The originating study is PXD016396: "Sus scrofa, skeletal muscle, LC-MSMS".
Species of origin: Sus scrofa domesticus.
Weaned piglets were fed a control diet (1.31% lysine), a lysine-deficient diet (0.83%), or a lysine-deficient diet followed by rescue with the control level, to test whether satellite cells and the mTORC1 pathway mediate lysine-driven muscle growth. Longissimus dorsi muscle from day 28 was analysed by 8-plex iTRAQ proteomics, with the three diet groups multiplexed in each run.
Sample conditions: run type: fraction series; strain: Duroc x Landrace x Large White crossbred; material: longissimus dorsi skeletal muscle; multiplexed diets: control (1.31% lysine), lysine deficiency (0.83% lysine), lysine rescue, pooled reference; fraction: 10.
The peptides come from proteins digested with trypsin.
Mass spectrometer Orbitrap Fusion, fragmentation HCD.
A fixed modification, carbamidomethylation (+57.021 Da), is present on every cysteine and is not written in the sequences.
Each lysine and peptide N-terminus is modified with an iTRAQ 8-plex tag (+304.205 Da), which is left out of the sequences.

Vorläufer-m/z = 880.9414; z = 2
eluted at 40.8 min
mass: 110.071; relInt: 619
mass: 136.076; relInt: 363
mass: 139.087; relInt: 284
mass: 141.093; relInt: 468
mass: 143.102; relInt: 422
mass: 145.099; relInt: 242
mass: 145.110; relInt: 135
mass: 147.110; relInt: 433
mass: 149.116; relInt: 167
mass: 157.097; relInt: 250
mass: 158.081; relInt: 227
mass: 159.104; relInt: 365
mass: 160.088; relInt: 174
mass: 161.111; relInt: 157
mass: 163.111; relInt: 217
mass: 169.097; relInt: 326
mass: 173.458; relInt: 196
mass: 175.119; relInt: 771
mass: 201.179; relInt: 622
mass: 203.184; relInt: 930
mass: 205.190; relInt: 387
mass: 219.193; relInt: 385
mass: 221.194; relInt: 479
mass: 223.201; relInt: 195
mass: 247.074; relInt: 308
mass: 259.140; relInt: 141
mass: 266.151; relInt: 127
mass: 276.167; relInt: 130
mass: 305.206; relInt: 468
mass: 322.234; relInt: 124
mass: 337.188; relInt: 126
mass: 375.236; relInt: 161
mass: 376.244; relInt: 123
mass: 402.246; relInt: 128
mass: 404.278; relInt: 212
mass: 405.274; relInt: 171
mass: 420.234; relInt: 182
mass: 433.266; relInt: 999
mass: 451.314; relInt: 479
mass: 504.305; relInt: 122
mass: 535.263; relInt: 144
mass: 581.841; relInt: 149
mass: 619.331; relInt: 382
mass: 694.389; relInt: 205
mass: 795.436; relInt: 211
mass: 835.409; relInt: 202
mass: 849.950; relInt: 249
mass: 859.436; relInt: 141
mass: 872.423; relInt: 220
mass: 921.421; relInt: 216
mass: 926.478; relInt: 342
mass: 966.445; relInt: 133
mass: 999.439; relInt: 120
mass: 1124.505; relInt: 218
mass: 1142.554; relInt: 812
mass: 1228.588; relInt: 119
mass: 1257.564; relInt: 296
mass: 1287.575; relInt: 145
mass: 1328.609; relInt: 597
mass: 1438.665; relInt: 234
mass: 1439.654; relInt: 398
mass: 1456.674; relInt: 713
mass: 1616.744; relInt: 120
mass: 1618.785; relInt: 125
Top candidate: QADSEMTGYVVTR
ID confidence: 99%
Theoretical neutral mass: 1759.8718 Da
Share of listed intensity explained: 34%
Cleavages seen: 11 of 12
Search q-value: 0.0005
Measured neutral mass: 1759.868 Da
Residues the ladder does not order: S4-E5
Ion assignments: 136.076 (Imm-Y) | 175.119 (y1) | 259.140 (y2-NH3) | 276.167 (y2) | 375.236 (y3) | 405.274 (a1) | 433.266 (b1) | 504.305 (b2) | 619.331 (b3) | 694.389 (y6) | 795.436 (y7) | 835.409 (b5) | 872.423 (parent-NH3^2) | 926.478 (y8) | 966.445 (b6) | 1124.505 (b8) | 1142.554 (y10) | 1257.564 (y11) | 1287.575 (b9) | 1328.609 (y12)